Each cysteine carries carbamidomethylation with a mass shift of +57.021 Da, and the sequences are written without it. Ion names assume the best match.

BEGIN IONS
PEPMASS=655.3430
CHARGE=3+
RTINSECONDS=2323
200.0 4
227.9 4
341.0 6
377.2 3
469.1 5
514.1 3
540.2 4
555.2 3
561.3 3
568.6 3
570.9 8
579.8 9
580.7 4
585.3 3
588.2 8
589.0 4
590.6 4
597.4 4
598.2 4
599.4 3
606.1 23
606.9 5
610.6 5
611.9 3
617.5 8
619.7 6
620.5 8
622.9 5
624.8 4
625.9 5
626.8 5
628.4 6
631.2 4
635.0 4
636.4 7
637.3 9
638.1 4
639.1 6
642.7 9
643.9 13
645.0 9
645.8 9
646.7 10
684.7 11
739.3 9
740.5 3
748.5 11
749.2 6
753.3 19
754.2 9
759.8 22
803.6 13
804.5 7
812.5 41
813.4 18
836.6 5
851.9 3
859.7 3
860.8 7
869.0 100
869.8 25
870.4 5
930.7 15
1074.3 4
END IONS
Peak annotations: 469.1 -> b_4; 570.9 -> b_9 2+; 579.8 -> y_15 3+; 585.3 -> y_5; 606.1 -> b_10 2+; 645.8 -> b_11-H2O 2+; 684.7 -> y_12 2+; 739.3 -> y_13-H2O 2+; 748.5 -> y_13 2+; 753.3 -> y_7; 754.2 -> y_7 iso1; 803.6 -> y_14-H2O 2+; 812.5 -> y_14 2+; 869.0 -> y_15 2+
ID: NLLQQEEERAPATSHLK, probability 99%
Modified residues: none
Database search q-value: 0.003
Observed mass: 1963.007 Da
Residues whose order the peaks leave open: N1-L2, E6-R9, P11-A12, T13-K17

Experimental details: Proteins were proteolysed with trypsin. Peptides were fragmented with CID. Fragments were measured at unit resolution, so match them within 0.5 m/z.